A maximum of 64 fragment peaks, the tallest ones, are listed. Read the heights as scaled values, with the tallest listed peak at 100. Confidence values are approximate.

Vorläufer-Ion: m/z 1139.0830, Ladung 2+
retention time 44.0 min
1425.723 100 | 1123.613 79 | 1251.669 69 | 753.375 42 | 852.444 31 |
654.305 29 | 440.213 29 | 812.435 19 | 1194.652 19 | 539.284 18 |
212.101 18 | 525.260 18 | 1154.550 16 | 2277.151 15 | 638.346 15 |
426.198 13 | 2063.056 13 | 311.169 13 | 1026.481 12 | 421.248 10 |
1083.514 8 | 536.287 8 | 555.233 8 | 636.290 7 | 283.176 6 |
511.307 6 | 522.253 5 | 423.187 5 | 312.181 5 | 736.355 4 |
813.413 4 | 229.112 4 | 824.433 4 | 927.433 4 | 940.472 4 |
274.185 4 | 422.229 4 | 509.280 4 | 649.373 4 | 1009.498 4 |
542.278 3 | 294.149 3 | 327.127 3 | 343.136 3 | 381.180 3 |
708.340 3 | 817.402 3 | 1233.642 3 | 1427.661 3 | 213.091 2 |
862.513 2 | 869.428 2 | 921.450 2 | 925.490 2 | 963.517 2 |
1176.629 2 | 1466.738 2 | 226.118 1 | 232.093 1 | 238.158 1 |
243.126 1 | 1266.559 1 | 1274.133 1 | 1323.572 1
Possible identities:
1. VDPNVEVVC(+71.04)GAPTIYLDFVR (confidence 99%)
Modifications: propionamide on C9
Share of listed intensity explained: 85%
Backbone bonds with an ion: 14 of 19
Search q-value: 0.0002
From protein: Triosephosphate isomerase (tpi1b, A0A8P4KHR7)
Residues: 32-51
Organism: Dicentrarchus labrax
Precursor neutral mass: 2276.151 Da
Stretches of unproven order: V1-D2, P3-N4, P12-I14, V19-R20
Peak annotations:
1425.723 100 <y12> | 1123.613 79 <y9> | 1251.669 69 <y11> | 753.375 42 <b7> | 852.444 31 <b8> |
654.305 29 <b6> | 440.213 29 <int. PNVE> | 812.435 19 <y6> | 1194.652 19 <y10> | 539.284 18 <int. PNVEV> |
212.101 18 <int. PN> | 525.260 18 <b5> | 1154.550 16 <b11> | 2277.151 15 <p> | 638.346 15 <int. PNVEVV> |
426.198 13 <b4> | 2063.056 13 <y18> | 311.169 13 <int. PNV> | 1026.481 12 <b9> | 421.248 10 <y3> |
1083.514 8 <b10> | 536.287 8 <y4> | 555.233 8 <n/a> | 636.290 7 <b6-H2O> | 283.176 6 <n/a> |
511.307 6 <n/a> | 522.253 5 <n/a> | 423.187 5 <n/a> | 312.181 5 <n/a> | 736.355 4 <b7-NH3> |
813.413 4 <n/a> | 229.112 4 <n/a> | 824.433 4 <n/a> | 927.433 4 <n/a> | 940.472 4 <n/a> |
274.185 4 <y2> | 422.229 4 <n/a> | 509.280 4 <n/a> | 649.373 4 <y5> | 1009.498 4 <n/a> |
542.278 3 <n/a> | 294.149 3 <b3-H2O> | 327.127 3 <int. DPN> | 343.136 3 <n/a> | 381.180 3 <n/a> |
708.340 3 <n/a> | 817.402 3 <n/a> | 1233.642 3 <y11-H2O> | 1427.661 3 <n/a> | 213.091 2 <n/a> |
862.513 2 <n/a> | 869.428 2 <n/a> | 921.450 2 <n/a> | 925.490 2 <n/a> | 963.517 2 <n/a> |
1176.629 2 <y10-H2O> | 1466.738 2 <n/a> | 226.118 1 <int. GAP> | 232.093 1 <n/a> | 238.158 1 <n/a> |
243.126 1 <n/a> | 1266.559 1 <n/a> | 1274.133 1 <n/a> | 1323.572 1 <n/a>

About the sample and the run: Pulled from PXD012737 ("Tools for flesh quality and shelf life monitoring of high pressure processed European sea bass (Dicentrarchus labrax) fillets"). The sample was taken from Dicentrarchus labrax. Recorded for this sample: run type: pooled QC. The digesting enzyme was trypsin. The spectra were recorded on TripleTOF 5600.